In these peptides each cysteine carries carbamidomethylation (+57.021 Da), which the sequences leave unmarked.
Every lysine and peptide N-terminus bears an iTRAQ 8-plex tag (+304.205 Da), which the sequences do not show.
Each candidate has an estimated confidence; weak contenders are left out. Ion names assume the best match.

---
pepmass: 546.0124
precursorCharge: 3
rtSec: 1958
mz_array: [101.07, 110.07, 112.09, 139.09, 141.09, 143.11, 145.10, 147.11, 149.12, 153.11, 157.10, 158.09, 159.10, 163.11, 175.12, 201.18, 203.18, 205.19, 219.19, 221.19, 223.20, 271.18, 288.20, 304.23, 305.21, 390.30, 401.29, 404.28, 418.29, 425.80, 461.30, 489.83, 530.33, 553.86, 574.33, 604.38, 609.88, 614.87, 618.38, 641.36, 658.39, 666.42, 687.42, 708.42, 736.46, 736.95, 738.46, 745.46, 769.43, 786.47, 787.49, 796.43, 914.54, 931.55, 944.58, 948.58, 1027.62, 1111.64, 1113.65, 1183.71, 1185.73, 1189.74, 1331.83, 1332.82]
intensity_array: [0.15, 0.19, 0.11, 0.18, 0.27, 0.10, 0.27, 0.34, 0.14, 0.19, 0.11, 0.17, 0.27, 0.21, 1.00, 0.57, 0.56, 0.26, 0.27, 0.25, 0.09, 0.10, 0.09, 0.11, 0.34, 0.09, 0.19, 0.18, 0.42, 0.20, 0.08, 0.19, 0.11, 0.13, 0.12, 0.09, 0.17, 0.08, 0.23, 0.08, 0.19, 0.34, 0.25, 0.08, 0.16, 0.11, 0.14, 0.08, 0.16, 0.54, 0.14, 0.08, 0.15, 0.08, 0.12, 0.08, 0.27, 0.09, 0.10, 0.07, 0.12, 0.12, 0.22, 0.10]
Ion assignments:
y1: 175.12
y2: 288.20
y3: 401.29
y4: 530.33
y5: 658.39
y7^2: 609.88
b1: 418.29
b2^2: 425.80
b3^2: 489.83
b4^2: 553.86
b5^2: 618.38
y1-NH3: 158.09
y2-NH3: 271.18
y5-NH3: 641.36
y6-NH3: 769.43
b6-NH3: 1331.83
b6-NH3^2: 666.42
a1: 390.30
immonium Q: 101.07
immonium R-NH3: 112.09
First choice: LKQQELLR (0.99)
Mods: only the fixed ones; Calculated monoisotopic mass: 1635.0293 Da; Mass error: -8.5 ppm; Bonds covered: 7 of 7; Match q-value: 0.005; Measured neutral mass: 1635.015 Da

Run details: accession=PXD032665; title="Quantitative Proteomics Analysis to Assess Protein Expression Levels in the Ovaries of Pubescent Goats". The sample analysed here came from Capra hircus. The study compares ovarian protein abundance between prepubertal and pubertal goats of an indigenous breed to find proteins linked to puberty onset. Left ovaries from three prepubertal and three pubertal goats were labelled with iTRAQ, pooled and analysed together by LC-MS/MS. Experimental condition: strain: Anhui white goat; material: ovary; itraq mix: prepubertal and pubertal ovaries. Peptides were generated by digestion with trypsin. What were the spectra measured on? Q Exactive HF.